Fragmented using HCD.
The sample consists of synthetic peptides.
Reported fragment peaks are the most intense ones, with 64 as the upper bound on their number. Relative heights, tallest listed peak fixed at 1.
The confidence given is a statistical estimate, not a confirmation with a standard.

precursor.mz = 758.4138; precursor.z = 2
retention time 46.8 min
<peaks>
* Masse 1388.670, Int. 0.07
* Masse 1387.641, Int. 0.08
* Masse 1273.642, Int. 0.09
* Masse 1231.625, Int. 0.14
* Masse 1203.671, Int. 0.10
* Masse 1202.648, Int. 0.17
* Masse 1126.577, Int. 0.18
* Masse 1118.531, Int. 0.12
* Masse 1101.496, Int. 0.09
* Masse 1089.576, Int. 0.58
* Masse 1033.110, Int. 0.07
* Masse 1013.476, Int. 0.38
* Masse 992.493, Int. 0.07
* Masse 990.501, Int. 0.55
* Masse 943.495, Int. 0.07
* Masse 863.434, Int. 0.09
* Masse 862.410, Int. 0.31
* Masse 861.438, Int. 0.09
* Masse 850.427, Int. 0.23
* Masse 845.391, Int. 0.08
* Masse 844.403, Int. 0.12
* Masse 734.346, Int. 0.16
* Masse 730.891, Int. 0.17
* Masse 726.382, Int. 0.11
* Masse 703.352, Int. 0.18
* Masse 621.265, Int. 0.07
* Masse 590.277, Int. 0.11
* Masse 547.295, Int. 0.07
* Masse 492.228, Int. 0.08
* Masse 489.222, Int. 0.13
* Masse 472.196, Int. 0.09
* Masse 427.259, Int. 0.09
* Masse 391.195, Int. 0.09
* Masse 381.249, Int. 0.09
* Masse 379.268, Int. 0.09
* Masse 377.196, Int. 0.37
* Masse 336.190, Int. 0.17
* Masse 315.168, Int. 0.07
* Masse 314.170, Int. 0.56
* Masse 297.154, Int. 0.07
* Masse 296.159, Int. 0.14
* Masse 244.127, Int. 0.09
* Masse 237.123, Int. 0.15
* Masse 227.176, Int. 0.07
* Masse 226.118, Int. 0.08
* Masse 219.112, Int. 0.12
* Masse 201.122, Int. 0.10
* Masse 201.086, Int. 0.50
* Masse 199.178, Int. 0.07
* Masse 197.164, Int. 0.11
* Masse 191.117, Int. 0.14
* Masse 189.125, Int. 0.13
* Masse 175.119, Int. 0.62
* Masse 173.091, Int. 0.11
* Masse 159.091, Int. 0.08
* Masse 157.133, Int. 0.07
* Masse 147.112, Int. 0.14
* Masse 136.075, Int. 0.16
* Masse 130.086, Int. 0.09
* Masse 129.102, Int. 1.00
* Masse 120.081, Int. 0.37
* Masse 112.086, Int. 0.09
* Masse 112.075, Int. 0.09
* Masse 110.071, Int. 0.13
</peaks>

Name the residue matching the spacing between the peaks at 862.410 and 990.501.
The spacing of 128.091 matches lysine (K), whose residue mass is 128.095.

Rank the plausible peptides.
- EALIVKQLEDAMR: firm

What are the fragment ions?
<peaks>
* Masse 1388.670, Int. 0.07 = unknown
* Masse 1387.641, Int. 0.08 = unknown
* Masse 1273.642, Int. 0.09 = unknown
* Masse 1231.625, Int. 0.14 = unknown
* Masse 1203.671, Int. 0.10 = unknown
* Masse 1202.648, Int. 0.17 = y10
* Masse 1126.577, Int. 0.18 = unknown
* Masse 1118.531, Int. 0.12 = unknown
* Masse 1101.496, Int. 0.09 = unknown
* Masse 1089.576, Int. 0.58 = y9
* Masse 1033.110, Int. 0.07 = unknown
* Masse 1013.476, Int. 0.38 = unknown
* Masse 992.493, Int. 0.07 = unknown
* Masse 990.501, Int. 0.55 = y8
* Masse 943.495, Int. 0.07 = unknown
* Masse 863.434, Int. 0.09 = unknown
* Masse 862.410, Int. 0.31 = y7
* Masse 861.438, Int. 0.09 = unknown
* Masse 850.427, Int. 0.23 = unknown
* Masse 845.391, Int. 0.08 = y7-NH3
* Masse 844.403, Int. 0.12 = y7-H2O
* Masse 734.346, Int. 0.16 = y6
* Masse 730.891, Int. 0.17 = unknown
* Masse 726.382, Int. 0.11 = unknown
* Masse 703.352, Int. 0.18 = unknown
* Masse 621.265, Int. 0.07 = y5
* Masse 590.277, Int. 0.11 = unknown
* Masse 547.295, Int. 0.07 = unknown
* Masse 492.228, Int. 0.08 = y4
* Masse 489.222, Int. 0.13 = unknown
* Masse 472.196, Int. 0.09 = unknown
* Masse 427.259, Int. 0.09 = b4
* Masse 391.195, Int. 0.09 = unknown
* Masse 381.249, Int. 0.09 = unknown
* Masse 379.268, Int. 0.09 = unknown
* Masse 377.196, Int. 0.37 = y3
* Masse 336.190, Int. 0.17 = unknown
* Masse 315.168, Int. 0.07 = unknown
* Masse 314.170, Int. 0.56 = b3
* Masse 297.154, Int. 0.07 = unknown
* Masse 296.159, Int. 0.14 = b3-H2O
* Masse 244.127, Int. 0.09 = unknown
* Masse 237.123, Int. 0.15 = unknown
* Masse 227.176, Int. 0.07 = internal LI
* Masse 226.118, Int. 0.08 = unknown
* Masse 219.112, Int. 0.12 = unknown
* Masse 201.122, Int. 0.10 = unknown
* Masse 201.086, Int. 0.50 = b2
* Masse 199.178, Int. 0.07 = internal LI-CO
* Masse 197.164, Int. 0.11 = unknown
* Masse 191.117, Int. 0.14 = unknown
* Masse 189.125, Int. 0.13 = unknown
* Masse 175.119, Int. 0.62 = y1
* Masse 173.091, Int. 0.11 = a2
* Masse 159.091, Int. 0.08 = unknown
* Masse 157.133, Int. 0.07 = unknown
* Masse 147.112, Int. 0.14 = unknown
* Masse 136.075, Int. 0.16 = unknown
* Masse 130.086, Int. 0.09 = unknown
* Masse 129.102, Int. 1.00 = unknown
* Masse 120.081, Int. 0.37 = unknown
* Masse 112.086, Int. 0.09 = immonium R-NH3
* Masse 112.075, Int. 0.09 = unknown
* Masse 110.071, Int. 0.13 = unknown
</peaks>

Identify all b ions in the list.
b2, b3 and b4.

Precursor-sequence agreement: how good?
Theoretical m/z 758.4136; mass error +0.3 ppm.